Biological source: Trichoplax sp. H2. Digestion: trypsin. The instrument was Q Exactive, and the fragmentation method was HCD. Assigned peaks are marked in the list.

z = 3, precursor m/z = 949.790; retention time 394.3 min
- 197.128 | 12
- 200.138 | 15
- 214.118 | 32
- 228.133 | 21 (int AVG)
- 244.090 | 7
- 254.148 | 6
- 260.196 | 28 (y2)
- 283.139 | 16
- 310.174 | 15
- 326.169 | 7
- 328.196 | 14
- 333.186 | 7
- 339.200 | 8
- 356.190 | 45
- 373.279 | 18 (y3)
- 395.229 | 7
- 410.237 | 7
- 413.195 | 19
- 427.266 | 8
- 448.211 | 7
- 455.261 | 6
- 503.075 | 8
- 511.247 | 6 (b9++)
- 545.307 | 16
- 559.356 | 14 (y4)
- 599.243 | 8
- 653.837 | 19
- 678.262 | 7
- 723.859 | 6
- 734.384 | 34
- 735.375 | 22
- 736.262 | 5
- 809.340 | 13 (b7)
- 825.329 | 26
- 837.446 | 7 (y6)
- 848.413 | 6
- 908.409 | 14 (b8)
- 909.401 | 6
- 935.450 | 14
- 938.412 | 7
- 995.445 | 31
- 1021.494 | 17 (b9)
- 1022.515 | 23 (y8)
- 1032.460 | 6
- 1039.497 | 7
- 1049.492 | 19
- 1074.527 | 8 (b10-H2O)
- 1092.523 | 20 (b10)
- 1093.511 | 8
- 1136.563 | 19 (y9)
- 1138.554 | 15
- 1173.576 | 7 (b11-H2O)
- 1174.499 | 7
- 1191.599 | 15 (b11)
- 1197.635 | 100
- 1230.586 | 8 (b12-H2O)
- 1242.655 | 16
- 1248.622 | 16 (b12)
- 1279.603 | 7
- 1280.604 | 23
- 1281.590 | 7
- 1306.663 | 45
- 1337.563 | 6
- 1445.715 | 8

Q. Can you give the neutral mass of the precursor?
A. First m/z − 1.00728, then × 3: 2846.348 Da.

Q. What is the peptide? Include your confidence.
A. EQDLDHAVLAVGYGNENGQDYWIIK (almost certain, 99%)

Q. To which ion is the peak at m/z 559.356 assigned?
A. Peak at m/z 559.356, assigned y4: the last 4 residues (WIIK), charge 1+.